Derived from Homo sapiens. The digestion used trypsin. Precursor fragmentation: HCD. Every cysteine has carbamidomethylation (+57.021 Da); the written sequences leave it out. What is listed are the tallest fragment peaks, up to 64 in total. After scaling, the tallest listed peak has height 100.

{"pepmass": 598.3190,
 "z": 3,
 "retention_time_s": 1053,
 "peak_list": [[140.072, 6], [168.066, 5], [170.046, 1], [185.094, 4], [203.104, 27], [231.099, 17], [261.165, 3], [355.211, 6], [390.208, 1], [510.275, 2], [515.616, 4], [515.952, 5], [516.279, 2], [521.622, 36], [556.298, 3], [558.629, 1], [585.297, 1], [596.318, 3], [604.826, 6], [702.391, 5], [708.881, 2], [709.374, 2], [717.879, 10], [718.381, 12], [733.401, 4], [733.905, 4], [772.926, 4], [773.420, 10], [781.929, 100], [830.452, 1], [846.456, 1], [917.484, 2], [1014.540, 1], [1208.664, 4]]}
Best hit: TEPTRPPPSQSSRPQK
Confidence: secure
Modifications: none | Error: +6.9 ppm | Matched intensity: 80% | Bonds covered: 9 of 15 | Organism: Homo sapiens | Measured neutral mass: 1791.935 Da
Peak assignments:
702.39 → y6
830.45 → y7
917.48 → y8
1014.54 → y9
556.30 → y10^2
604.83 → y11^2
733.40 → y13^2
781.93 → y14^2
521.62 → y14^3
846.46 → y15^2
231.10 → b2
585.30 → b5
390.21 → b7^2
596.32 → y11-NH3^2
772.93 → y14-H2O^2
773.42 → y14-NH3^2
203.10 → a2
185.09 → int. PS
355.21 → int. PTR
733.91 → y13^2 iso1